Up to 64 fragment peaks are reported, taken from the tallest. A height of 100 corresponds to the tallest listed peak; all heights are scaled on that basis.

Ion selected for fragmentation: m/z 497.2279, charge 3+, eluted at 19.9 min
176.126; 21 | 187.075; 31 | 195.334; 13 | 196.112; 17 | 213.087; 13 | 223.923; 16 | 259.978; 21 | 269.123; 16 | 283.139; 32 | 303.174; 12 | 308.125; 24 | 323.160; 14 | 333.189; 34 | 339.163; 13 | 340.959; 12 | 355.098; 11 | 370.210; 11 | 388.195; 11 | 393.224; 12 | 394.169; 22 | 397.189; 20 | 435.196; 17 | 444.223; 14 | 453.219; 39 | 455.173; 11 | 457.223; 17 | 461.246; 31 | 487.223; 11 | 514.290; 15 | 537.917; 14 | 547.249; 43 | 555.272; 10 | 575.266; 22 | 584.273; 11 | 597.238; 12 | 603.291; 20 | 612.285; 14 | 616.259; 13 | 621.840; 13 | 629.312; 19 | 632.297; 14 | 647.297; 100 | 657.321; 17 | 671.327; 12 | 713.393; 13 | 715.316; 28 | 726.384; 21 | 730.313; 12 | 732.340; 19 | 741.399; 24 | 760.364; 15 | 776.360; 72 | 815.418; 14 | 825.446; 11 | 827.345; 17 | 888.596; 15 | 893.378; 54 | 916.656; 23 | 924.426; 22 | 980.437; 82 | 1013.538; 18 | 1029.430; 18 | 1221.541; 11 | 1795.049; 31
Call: GGPGQP[+15.9949]GFEGEQGTR
Assignment confidence: 40%
Competing matches: something else, 60%
Matched peaks:
mz,ion
269.123,b4
283.139,int(PGQ)
333.189,y3
397.189,b5
444.223,y4-NH3
461.246,y4
547.249,y10 2+
629.312,y6-H2O
776.360,y7
980.437,y9
1029.430,b11
1221.541,y11

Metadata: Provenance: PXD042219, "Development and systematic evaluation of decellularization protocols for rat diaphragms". Organism: Rattus norvegicus. Protease for the digest: trypsin. MS used: impact II.